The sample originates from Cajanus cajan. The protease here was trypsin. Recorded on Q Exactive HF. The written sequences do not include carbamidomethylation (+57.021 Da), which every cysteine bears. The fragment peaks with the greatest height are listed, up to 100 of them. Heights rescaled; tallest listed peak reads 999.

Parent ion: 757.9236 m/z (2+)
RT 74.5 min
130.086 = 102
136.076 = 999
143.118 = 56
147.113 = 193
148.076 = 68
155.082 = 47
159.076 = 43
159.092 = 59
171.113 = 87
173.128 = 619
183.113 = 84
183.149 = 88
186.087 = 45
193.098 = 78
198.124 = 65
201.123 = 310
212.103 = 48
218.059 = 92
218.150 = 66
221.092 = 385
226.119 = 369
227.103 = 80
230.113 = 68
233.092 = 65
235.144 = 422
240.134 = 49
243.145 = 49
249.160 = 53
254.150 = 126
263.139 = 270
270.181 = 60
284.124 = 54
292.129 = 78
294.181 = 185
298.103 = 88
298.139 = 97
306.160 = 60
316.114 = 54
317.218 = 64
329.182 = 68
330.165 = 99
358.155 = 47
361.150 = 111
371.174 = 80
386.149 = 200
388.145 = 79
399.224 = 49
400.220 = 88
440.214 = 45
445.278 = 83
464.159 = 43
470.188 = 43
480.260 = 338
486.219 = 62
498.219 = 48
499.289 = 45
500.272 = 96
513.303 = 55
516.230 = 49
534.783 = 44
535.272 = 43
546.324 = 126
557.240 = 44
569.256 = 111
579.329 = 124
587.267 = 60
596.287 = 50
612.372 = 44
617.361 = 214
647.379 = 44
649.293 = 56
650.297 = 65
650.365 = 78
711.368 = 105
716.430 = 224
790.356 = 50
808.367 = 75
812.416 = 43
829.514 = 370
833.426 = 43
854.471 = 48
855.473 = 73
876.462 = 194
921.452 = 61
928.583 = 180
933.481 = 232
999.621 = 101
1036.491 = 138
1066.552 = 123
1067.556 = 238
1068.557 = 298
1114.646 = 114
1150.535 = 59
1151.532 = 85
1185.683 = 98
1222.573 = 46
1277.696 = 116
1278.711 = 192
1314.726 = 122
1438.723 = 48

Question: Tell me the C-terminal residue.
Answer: Lysine [K].

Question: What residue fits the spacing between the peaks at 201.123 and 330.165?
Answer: A difference of 129.042 is observed; it matches glutamate (E), residue mass 129.043.

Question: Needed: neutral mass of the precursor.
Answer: 1513.833 Da. Working: subtract the proton mass 1.00728 from the m/z, then multiply by 2.

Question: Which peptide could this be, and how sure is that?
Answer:
#1 TVEADAVIVATGAVAK - very strong, 99%

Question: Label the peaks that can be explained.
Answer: 173.128 is a2, 829.514 is y9, 201.123 is b2, 716.430 is y8, 617.361 is y7, 147.113 is y1, 928.583 is y10, 546.324 is y6, 1314.726 is y14, 1114.646 is y12, 569.256 is b6-18, 130.086 is y1-17, 999.621 is y11, 330.165 is b3, 1185.683 is y13, 298.103 is int. EAD-18, 183.113 is b2-18, 445.278 is y5, 230.113 is int. ATG, 329.182 is int. VATG, 218.150 is y2, 317.218 is y3, 587.267 is b6, 316.114 is int. EAD, 516.230 is b5, 399.224 is int. DAVI, 212.103 is int. ATG-18, 498.219 is b5-18

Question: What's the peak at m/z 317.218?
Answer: The peak at m/z 317.218 is assigned to y3, which represents the last 3 residues (VAK), charge 1+.